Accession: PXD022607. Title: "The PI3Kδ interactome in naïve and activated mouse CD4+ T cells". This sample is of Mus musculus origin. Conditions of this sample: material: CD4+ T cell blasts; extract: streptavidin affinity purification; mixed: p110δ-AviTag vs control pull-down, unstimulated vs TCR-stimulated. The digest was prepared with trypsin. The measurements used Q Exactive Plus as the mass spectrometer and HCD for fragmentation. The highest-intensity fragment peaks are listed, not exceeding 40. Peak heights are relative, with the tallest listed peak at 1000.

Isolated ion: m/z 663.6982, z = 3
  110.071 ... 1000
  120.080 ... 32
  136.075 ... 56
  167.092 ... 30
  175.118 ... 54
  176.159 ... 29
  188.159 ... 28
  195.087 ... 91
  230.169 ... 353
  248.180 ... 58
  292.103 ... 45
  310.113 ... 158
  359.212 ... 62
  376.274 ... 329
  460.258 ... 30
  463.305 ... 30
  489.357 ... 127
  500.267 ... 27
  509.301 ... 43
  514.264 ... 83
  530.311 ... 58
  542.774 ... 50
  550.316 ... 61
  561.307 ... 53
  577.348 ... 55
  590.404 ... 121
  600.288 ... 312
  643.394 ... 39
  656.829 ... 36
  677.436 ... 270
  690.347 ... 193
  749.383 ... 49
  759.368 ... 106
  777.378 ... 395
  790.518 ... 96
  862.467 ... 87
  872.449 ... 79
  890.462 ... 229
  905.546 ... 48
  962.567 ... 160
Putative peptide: [TMT6plex]-ETTESLHGDISTLK[TMT6plex] [0.99]
Monoisotopic mass: 1988.0832 Da
Precursor mass error: -5.2 ppm
Explained intensity: 89%
Backbone bonds with an ion: 13 of 13
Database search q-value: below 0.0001
Source protein: Nuclear pore complex protein Nup214 (Nup214, Q80U93)
Neutral mass: 1988.073 Da
Residues the ladder does not order: none
Peak identities:
- imm H, 110.071
- b5, 777.378
- intact tag, 230.169
- y1, 376.274
- b9²⁺, 600.288
- y4, 677.436
- b6, 890.462
- b4, 690.347
- y7, 962.567
- internal-HGD, 310.113
- y2, 489.357
- y3, 590.404
- b5-H2O, 759.368
- y5, 790.518
- internal-HG, 195.087
- a6, 862.467
- b7²⁺, 514.264
- b6-H2O, 872.449
- b1, 359.212
- y8²⁺, 550.316
- b3, 561.307
- b8²⁺, 542.774
- a5, 749.383
- y6, 905.546
- b10²⁺, 656.829
- b2, 460.258
- internal-HG-CO, 167.092